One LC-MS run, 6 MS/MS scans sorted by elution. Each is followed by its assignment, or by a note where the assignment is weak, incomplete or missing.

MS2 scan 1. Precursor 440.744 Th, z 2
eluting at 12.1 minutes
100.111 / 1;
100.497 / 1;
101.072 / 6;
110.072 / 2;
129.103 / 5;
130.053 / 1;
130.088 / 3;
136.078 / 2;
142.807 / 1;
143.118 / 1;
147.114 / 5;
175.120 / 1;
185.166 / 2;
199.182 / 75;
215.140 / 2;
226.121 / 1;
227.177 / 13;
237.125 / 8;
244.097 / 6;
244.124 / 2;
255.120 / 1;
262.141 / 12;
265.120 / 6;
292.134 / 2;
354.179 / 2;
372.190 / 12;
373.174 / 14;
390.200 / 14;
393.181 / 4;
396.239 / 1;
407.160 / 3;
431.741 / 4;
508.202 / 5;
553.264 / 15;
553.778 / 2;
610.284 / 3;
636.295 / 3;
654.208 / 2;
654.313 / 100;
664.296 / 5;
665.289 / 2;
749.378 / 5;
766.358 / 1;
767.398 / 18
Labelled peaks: {"y1 +K": 147.114, "y2 +D": 262.141, "y3 +Q": 390.200, "y4 +Y": 553.264, "y5 +T": 654.313, "y6 +L": 767.398, "b2 +LL": 227.177, "y1-H2O": 129.103, "y1-NH3": 130.088, "y3-H2O": 372.190, "y3-NH3": 373.174, "a2": 199.182, "p-H2O^2": 431.741, "internal-LT": 215.140, "internal-TY-CO": 237.125, "internal-TY": 265.120, "internal-TYQ": 393.181, "internal-YQD": 407.160, "immonium Q": 101.072, "immonium Y": 136.078}
Plausible peptides:
#1 LLTYQDK | 80%
#2 LITYQDK | 20%
I/L variants: identical fragment masses.

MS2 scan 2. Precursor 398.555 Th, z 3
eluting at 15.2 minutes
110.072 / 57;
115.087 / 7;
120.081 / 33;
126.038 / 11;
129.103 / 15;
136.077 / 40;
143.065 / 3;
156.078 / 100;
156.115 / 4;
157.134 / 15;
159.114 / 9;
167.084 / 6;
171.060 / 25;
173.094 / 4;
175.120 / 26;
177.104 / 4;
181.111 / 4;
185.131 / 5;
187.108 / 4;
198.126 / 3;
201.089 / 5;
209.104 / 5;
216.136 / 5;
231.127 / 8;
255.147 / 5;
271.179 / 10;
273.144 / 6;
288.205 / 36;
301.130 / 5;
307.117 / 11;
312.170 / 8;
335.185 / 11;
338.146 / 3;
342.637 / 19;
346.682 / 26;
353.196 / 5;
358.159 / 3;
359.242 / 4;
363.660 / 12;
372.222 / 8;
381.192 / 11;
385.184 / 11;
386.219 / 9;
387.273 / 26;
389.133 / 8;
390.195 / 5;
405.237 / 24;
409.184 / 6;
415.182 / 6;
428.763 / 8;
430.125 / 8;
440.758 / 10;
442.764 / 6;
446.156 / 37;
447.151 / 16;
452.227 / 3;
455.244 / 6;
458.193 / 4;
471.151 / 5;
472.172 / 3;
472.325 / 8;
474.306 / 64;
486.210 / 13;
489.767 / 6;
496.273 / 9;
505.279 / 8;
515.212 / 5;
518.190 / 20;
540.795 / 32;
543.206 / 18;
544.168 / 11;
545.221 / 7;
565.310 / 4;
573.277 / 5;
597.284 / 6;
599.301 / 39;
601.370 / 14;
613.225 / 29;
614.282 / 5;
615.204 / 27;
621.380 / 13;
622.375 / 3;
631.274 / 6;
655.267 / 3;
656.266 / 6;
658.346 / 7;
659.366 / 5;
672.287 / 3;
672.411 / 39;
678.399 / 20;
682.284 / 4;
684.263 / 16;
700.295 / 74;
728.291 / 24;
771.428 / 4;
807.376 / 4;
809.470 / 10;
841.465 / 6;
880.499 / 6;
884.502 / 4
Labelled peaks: {"y1 +R": 175.120, "y2 +L": 288.205, "y3 +V": 387.273, "y4 +S": 474.306, "y5 +F": 621.380, "y6 +G": 678.399, "y7 +Y": 841.465, "y8^2 +H": 489.767, "b2 +SK": 216.136, "b3 +H": 353.196, "b3^2": 177.104, "b5 +YG": 573.277, "b7 +FS": 807.376, "y2-NH3": 271.179, "b2-H2O": 198.126, "b3-H2O": 335.185, "immonium H": 110.072, "immonium F": 120.081, "immonium Y": 136.077}
Plausible peptides:
#1 SKHYGFSVLR | 99%

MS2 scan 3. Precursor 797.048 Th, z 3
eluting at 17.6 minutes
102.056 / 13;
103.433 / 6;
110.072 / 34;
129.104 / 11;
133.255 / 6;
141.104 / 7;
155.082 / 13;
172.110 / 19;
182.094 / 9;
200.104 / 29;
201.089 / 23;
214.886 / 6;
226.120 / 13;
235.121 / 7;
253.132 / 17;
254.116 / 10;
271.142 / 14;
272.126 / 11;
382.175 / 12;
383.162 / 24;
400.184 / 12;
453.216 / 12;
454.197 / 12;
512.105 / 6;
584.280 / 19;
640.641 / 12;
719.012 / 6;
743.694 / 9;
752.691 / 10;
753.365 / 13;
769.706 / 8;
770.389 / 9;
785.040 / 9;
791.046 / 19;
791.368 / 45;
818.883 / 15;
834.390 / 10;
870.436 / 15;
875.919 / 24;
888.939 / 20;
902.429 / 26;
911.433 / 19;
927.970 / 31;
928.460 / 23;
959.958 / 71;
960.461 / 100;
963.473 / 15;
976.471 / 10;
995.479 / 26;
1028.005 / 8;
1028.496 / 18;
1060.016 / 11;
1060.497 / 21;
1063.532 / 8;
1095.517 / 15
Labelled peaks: {"y2 +HP": 253.132, "y3 +E": 382.175, "y16^2": 875.919, "y17^2 +A": 911.433, "y18^2 +P": 959.958, "y19^2 +A": 995.479, "y21^2 +AE": 1095.517, "b2 +QA": 200.104, "b3 +A": 271.142, "b4 +E": 400.184, "y2-H2O": 235.121, "y17-H2O^2": 902.429, "y19-CH4SO^2": 963.473, "b2-H2O": 182.094, "b3-NH3": 254.116, "b4-NH3": 383.162, "b5-H2O": 453.216, "b5-NH3": 454.197, "b21-NH3^2": 1060.497, "a2": 172.110, "p-H2O^3": 791.046, "p-NH3^3": 791.368, "internal-AE": 201.089, "internal-AAE": 272.126, "immonium E": 102.056, "immonium H": 110.072, "y18^2+i": 960.461}
Plausible peptides:
#1 QAAEAPAPEAARPADATLM(+15.99)EEHP | 90%

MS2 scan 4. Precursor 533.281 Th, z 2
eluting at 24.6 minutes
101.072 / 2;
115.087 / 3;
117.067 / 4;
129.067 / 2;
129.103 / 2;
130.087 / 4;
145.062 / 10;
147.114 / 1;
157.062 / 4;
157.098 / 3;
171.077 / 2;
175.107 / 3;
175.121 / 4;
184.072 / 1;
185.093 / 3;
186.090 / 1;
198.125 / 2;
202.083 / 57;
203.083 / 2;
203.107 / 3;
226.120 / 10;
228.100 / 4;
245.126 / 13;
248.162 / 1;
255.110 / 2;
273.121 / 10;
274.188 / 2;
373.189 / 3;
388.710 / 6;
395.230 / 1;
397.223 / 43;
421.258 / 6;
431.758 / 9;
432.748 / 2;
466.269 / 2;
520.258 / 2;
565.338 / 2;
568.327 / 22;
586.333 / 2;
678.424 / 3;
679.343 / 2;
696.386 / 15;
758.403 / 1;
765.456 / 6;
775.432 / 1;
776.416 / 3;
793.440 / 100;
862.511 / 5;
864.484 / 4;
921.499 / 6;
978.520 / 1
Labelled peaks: {"y1 +R": 175.121, "y2 +V": 274.188, "y3 +F": 421.258, "y4 +F": 568.327, "y5 +Q": 696.386, "y6 +P": 793.440, "y6^2": 397.223, "y7 +A": 864.484, "y8 +G": 921.499, "y9 +G": 978.520, "b2 +SG": 145.062, "b3 +G": 202.083, "b4 +A": 273.121, "y6-NH3": 776.416, "y6-NH3^2": 388.710, "b3-H2O": 184.072, "b4-H2O": 255.110, "a2": 117.067, "a4": 245.126, "internal-GA": 129.067, "internal-GGA": 186.090, "internal-PQ-CO": 198.125, "internal-PQ": 226.120, "internal-PQF": 373.189, "internal-PQFF": 520.258, "immonium Q": 101.072}
Plausible peptides:
#1 SGGAPQFFVR | 99%
Probable co-eluting peptide: TTPSIVAFTK, charge 2, m/z 532.81; its peaks: y1 147.114, y2 248.162, y3 395.230, y4 466.269, y5 565.338, y6 678.424, y7 765.456, y8 862.511

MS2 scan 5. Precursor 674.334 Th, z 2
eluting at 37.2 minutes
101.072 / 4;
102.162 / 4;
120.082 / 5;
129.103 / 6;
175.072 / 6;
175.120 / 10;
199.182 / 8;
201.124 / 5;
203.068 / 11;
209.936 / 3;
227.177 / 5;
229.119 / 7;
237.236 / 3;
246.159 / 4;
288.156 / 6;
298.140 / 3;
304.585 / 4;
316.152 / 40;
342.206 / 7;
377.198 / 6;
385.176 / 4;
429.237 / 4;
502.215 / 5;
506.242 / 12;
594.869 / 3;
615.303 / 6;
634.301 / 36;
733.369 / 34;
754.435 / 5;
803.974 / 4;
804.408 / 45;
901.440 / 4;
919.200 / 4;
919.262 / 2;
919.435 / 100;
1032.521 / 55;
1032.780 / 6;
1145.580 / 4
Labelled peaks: {"y1 +R": 175.120, "y2 +A": 246.159, "y3 +M": 377.198, "y4 +E": 506.242, "y5 +Q": 634.301, "y6 +V": 733.369, "y7 +A": 804.408, "y8 +D": 919.435, "y9 +L": 1032.521, "b2 +SD": 203.068, "b3 +I": 316.152, "b4 +L": 429.237, "b6 +DA": 615.303, "b3-H2O": 298.140, "a2": 175.072, "a3": 288.156, "internal-IL-CO": 199.182, "internal-DI-CO": 201.124, "internal-IL": 227.177, "internal-DI": 229.119, "internal-DIL": 342.206, "immonium Q": 101.072}
Plausible peptides:
#1 SDILDAVQEMAR | 99%

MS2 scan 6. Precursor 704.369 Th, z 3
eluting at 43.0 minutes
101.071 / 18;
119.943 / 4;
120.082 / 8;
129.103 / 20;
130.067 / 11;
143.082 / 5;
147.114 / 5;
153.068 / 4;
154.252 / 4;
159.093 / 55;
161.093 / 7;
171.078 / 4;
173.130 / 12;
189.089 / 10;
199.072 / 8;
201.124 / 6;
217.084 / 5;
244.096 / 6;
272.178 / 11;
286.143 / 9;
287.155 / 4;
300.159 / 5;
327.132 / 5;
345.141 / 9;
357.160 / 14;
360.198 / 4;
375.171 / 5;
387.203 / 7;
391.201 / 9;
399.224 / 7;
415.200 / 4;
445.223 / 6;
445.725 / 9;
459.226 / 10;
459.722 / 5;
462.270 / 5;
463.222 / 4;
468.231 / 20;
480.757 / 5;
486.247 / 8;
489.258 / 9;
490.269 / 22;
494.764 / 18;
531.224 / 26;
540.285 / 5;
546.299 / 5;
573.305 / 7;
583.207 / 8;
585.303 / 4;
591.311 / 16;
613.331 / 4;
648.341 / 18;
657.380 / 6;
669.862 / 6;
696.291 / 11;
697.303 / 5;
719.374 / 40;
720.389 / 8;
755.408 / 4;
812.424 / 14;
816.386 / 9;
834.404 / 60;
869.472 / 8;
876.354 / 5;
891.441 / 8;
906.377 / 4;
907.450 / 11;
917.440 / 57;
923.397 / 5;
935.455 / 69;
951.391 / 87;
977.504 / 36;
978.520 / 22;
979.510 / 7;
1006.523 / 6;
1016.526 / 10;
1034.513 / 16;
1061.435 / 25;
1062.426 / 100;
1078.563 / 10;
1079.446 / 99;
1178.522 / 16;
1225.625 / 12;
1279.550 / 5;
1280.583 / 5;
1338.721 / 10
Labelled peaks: {"y1 +K": 147.114, "y8": 977.504, "y8^2": 489.258, "y9 +T": 1078.563, "y10 +F": 1225.625, "y10^2": 613.331, "y11 +L": 1338.721, "y11^2": 669.862, "y14^2 +DAV": 812.424, "b2 +TS": 189.089, "b3 +W": 375.171, "y1-H2O": 129.103, "b2-H2O": 171.078, "b3-H2O": 357.160, "a2": 161.093, "immonium F": 120.082, "immonium W": 159.093}
Plausible peptides:
#1 TSWIDAVLFTPGYLREDK | 90%

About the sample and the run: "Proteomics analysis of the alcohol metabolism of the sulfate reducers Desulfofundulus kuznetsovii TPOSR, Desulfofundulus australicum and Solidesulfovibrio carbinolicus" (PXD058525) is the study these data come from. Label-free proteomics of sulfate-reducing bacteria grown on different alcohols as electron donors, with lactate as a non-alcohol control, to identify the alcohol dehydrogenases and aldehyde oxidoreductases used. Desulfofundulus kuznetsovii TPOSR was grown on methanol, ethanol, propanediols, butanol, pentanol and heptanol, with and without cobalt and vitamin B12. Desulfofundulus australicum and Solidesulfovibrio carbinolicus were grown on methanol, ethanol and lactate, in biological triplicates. Digestion enzyme: trypsin. Instrument = Orbitrap Exploris 480; fragmentation = HCD.